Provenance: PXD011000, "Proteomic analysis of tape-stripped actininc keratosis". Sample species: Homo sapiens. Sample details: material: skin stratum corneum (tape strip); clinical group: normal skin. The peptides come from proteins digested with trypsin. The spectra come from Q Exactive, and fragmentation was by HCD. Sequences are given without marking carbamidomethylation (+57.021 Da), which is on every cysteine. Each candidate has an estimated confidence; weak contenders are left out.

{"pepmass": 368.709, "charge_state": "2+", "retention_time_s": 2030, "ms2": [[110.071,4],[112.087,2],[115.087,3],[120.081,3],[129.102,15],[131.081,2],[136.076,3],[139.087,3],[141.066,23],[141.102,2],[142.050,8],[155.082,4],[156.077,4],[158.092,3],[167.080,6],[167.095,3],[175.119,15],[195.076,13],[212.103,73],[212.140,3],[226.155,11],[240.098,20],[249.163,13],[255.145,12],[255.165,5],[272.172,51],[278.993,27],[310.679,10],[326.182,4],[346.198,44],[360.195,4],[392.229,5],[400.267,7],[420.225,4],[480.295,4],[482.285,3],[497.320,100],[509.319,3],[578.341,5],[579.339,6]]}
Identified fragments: imm(R-NH3) (112.087); a2 (141.066); y1-NH3 (158.092); y1 (175.119); a3 (212.103); internal-PK (226.155); b3 (240.098); y4++ (249.163); y2-NH3 (255.145); y2 (272.172); precursor-NH3++ (360.195); y3 (400.267); y4-NH3 (480.295); y4 (497.320)
Interpretation: [Gln->pyro-Glu]-QGAPKPR
Match probability: 0.95
Modified residues: cyclisation to pyroglutamate on the N-terminus
Molecular formula: C32H53N11O9
Monoisotopic mass: 735.4028 Da
Backbone bonds with an ion: 4 of 6
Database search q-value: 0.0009
Protein: Pre-mRNA-splicing factor SYF1 (XAB2, Q9HCS7)
Position in protein: 46-52
Organism: Homo sapiens
Observed mass: 735.403 Da